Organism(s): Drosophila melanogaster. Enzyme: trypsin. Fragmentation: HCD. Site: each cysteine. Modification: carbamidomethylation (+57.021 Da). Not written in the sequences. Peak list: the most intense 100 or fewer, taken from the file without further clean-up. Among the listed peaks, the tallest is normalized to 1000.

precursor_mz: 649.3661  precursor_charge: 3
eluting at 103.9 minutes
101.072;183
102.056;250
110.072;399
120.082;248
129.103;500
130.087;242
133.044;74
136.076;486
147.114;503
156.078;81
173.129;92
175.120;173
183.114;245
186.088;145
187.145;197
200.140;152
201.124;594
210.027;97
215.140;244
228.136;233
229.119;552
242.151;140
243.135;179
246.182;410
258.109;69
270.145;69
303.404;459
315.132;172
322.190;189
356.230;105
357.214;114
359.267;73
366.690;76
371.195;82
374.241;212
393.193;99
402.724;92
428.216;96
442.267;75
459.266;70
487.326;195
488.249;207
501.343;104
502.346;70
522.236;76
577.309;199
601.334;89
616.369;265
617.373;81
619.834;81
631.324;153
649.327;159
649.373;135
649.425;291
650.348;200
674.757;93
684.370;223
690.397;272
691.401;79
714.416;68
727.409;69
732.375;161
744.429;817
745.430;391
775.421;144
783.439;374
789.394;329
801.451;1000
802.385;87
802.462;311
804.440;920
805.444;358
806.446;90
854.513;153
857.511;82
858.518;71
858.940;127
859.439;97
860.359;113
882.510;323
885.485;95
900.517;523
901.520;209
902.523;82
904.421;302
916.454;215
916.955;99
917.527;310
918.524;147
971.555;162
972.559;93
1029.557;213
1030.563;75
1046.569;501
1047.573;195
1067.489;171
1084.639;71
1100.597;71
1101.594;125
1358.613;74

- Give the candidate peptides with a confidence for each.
    IAHPSALNLEVGQEIQVK | 99%

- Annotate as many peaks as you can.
  147.114 → y1
246.182 → y2
374.241 → y3
487.326 → y4
616.369 → y5
744.429 → y6
801.451 → y7
900.517 → y8
1029.557 → y9
322.190 → b3
577.309 → b6
690.397 → b7
804.440 → b8
402.724 → b8^2
917.527 → b9
459.266 → b9^2
1046.569 → b10
129.103 → y1-H2O
130.087 → y1-NH3
356.230 → y3-H2O
357.214 → y3-NH3
727.409 → y6-NH3
783.439 → y7-H2O
882.510 → y8-H2O
186.088 → int GQ
200.140 → int LN-CO
201.124 → int EV-CO
215.140 → int LE-CO
228.136 → int LN
229.119 → int EV
242.151 → int IQ
243.135 → int LE
258.109 → int QE
315.132 → int GQE
371.195 → int QEI
428.216 → int GQEI
101.072 → imm. Q
102.056 → imm. E
110.072 → imm. H
617.373 → y5 iso1
691.401 → b7 iso1
745.430 → y6 iso1
805.444 → b8 iso1
806.446 → b8 iso2
901.520 → y8 iso1
902.523 → y8 iso2
918.524 → b9 iso1
1030.563 → y9 iso1
1047.573 → b10 iso1
Further peaks fit a co-eluting peptide: LLRDGEVVYDGPLESMR, charge 3, m/z 650.33; its peaks: y1 175.120, y3 393.193, y4 522.236, b6 684.370, y6 732.375, y7 789.394, y8 904.421, y9 1067.489